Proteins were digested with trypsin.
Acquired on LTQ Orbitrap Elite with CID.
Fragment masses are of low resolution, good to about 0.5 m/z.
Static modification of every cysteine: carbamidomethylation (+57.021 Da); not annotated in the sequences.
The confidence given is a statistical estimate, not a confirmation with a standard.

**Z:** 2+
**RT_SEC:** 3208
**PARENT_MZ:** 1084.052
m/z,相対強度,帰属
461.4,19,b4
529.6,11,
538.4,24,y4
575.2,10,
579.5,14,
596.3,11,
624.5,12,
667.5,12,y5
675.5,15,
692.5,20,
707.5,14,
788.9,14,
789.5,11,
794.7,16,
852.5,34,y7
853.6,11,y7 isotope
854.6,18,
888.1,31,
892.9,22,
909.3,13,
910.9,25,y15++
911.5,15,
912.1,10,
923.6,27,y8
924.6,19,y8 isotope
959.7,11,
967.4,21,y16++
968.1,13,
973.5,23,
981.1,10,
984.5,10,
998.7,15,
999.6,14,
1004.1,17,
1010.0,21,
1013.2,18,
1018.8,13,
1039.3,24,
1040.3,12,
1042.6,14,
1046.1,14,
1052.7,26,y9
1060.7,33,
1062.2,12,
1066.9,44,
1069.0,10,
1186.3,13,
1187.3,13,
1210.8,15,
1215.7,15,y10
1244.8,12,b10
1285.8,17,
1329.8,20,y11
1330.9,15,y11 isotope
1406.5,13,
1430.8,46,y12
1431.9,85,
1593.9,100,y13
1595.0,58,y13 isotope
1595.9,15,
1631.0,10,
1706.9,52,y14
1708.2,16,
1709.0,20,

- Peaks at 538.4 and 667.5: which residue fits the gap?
  The step is 129.1; glutamate (E) has residue mass 129.0 and matches it.

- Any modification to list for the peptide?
  No.

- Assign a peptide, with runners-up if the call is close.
  YALLIYTNYEAGKEEYVK - firm, 99%

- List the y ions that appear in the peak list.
  y4, y5, y7, y8, y9, y10, y11, y12, y13, y14, y15 and y16.

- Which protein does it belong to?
  Glutathione S-transferase (A0A8C0NVB3), residues 125 to 142 (shared; other genes: 10).

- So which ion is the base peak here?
  Peak at m/z 1593.9, assigned y13: the last 13 residues (YTNYEAGKEEYVK), charge 1+.

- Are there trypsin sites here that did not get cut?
  Missed cleavages: 1; C-terminal to K13.